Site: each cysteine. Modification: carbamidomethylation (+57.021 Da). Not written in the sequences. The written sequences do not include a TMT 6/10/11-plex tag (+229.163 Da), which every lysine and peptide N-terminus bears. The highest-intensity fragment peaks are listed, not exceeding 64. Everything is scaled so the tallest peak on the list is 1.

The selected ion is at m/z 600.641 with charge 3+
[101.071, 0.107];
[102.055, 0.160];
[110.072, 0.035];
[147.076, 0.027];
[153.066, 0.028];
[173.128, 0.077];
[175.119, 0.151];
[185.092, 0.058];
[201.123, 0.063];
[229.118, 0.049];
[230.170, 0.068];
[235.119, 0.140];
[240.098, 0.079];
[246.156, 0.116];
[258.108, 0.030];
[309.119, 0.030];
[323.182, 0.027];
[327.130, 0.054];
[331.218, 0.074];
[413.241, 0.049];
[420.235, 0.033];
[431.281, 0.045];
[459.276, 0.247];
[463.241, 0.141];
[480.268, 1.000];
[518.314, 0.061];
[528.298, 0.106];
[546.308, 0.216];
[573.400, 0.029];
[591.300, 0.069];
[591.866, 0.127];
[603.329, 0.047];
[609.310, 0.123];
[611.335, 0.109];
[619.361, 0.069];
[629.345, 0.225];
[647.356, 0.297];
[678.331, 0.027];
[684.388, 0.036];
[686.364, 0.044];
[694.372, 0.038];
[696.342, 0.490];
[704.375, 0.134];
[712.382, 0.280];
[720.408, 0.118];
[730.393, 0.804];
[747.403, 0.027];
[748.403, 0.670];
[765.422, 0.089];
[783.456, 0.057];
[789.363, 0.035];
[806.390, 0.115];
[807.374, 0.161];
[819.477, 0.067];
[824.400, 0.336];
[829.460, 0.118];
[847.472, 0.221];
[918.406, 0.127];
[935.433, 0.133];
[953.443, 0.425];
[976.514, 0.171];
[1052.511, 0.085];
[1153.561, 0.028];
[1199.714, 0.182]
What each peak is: immonium Q at 101.071 | immonium E at 102.055 | immonium H at 110.072 | internal TV-CO at 173.128 | y(1) at 175.119 | internal TV at 201.123 | internal VE at 229.118 | tag ion at 230.170 | internal PH at 235.119 | internal EQ-H2O at 240.098 | y(2) at 246.156 | internal EQ at 258.108 | b(1) at 331.218 | a(2) at 431.281 | b(2) at 459.276 | y(4)-NH3 at 463.241 | y(4) at 480.268 | a(3) at 518.314 | b(3)-H2O at 528.298 | b(3) at 546.308 | y(5)-H2O at 591.300 | y(5) at 609.310 | a(4) at 619.361 | b(4)-H2O at 629.345 | b(4) at 647.356 | y(6)-H2O at 678.331 | y(6) at 696.342 | a(5) at 720.408 | b(5)-H2O at 730.393 | b(5) at 748.403 | y(7)-H2O at 806.390 | y(7)-NH3 at 807.374 | a(6) at 819.477 | y(7) at 824.400 | b(6)-H2O at 829.460 | b(6) at 847.472 | y(8)-H2O at 935.433 | y(8) at 953.443 | b(7) at 976.514 | y(9) at 1052.511 | y(10) at 1153.561
Possible peptides: {"TQSTTVEQSEPHAR": "high"}
PTMs: only the fixed ones | Calculated mass: 1798.9012 Da | Observed mass: 1798.901 Da

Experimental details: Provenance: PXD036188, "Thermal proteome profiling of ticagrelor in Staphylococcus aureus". Source organism: Staphylococcus aureus. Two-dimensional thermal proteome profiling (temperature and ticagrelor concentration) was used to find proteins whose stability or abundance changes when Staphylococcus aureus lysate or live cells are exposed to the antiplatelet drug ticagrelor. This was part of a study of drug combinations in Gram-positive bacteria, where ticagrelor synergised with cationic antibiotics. Sample details: tmt mix: ticagrelor doses and temperatures (2D thermal proteome profiling). Protease: trypsin. Spectra from Q Exactive.